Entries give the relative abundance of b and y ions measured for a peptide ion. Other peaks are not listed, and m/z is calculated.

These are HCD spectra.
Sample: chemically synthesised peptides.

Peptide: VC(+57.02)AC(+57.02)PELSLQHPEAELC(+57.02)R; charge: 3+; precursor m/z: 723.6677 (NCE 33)
```text
175.1190:15% (y1)
260.1064:45% (b2)
331.1435:23% (b3)
335.1496:2% (y2)
437.7080:6% (y7++)
448.2337:8% (y3)
506.2375:7% (y8++)
648.3134:11% (y5)
670.3248:15% (y11++)
726.8668:12% (y12++)
791.3881:6% (y13++)
839.9145:84% (y14++)
874.4088:100% (y7)
919.9298:14% (y15++)
955.4484:19% (y16++)
1011.4677:46% (y8)
1139.5262:20% (y9)
1252.6102:10% (y10)
1339.6423:19% (y11)
1452.7263:3% (y12)
```

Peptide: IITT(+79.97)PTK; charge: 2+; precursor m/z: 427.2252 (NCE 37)
```text
147.1128:47% (y1)
227.1754:11% (b2)
248.1605:18% (y2)
345.2133:100% (y3)
627.2750:16% (y5)
740.3590:13% (y6)
```

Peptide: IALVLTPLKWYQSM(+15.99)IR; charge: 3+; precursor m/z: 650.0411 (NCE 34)
```text
175.1190:7% (y1)
185.1284:100% (b2)
288.2030:4% (y2)
298.2125:57% (b3)
397.2809:20% (b4)
435.2384:2% (y3)
510.3650:2% (b5)
522.2704:11% (y4)
564.2869:24% (y8++)
620.8290:7% (y9++)
650.3290:24% (y5)
669.3553:80% (y10++)
719.8792:37% (y11++)
776.4213:17% (y12++)
813.3923:34% (y6)
825.9554:18% (y13++)
882.4975:16% (y14++)
918.0161:9% (y15++)
999.4717:53% (y7)
1127.5667:17% (y8)
1135.7238:1% (b10)
1240.6506:5% (y9)
1337.7035:19% (y10)
1438.7511:3% (y11)
```